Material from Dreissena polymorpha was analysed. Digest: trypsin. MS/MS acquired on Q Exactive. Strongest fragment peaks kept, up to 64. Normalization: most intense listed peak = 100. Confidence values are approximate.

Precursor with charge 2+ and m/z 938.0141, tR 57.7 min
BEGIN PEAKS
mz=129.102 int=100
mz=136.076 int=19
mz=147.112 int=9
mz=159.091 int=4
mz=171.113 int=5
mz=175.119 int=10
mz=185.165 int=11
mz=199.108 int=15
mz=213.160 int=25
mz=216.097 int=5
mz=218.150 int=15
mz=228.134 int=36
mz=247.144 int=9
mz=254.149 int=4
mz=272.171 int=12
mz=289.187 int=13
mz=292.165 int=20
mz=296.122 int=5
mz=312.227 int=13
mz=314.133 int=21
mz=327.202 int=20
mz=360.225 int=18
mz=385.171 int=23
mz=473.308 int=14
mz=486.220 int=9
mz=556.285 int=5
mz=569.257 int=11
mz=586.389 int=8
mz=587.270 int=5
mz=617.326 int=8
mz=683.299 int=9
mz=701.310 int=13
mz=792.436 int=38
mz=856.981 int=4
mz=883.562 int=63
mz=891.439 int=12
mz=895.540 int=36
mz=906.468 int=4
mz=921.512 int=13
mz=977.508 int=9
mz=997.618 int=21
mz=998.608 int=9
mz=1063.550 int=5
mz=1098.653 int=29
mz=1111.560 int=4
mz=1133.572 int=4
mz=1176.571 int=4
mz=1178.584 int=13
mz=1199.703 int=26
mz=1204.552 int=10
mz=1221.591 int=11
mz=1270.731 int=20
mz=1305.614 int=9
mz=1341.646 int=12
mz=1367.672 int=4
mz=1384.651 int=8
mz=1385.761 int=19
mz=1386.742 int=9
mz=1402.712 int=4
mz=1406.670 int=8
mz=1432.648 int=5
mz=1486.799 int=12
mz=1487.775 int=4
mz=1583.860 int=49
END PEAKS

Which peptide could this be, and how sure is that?
YKPTDATTNPSLILAAAK
Assignment confidence: almost certain, 99%
Other candidates: none

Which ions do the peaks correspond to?
147.112 [y1 +K] | 218.150 [y2 +A] | 289.187 [y3 +A] | 360.225 [y4 +A] | 473.308 [y5 +L] | 586.389 [y6 +I] | 883.562 [y9 +PSL] | 997.618 [y10 +N] | 1098.653 [y11 +T] | 1199.703 [y12 +T] | 1270.731 [y13 +A] | 1385.761 [y14 +D] | 1486.799 [y15 +T] | 1583.860 [y16 +P] | 792.436 [y16(2+)] | 292.165 [b2 +YK] | 1176.571 [b11] | 1402.712 [b13 +LI] | 129.102 [y1-18] | 171.113 [int PT-28] | 199.108 [int PT] | 216.097 [int TN] | 296.122 [int PTD-18] | 314.133 [int PTD] | 327.202 [int KPT] | 385.171 [int PTDA] | 486.220 [int PTDAT] | 587.270 [int PTDATT] | 136.076 [immonium Y]

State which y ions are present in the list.
y1, y2, y3, y4, y5, y6, y9, y10, y11, y12, y13, y14, y15 and y16.

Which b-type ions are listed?
b2, b11 and b13.

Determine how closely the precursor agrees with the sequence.
The theoretical m/z is 938.0147, which gives an error of -0.7 ppm.

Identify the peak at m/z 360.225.
m/z 360.225 = y4; the last 4 residues (AAAK), charge 1+.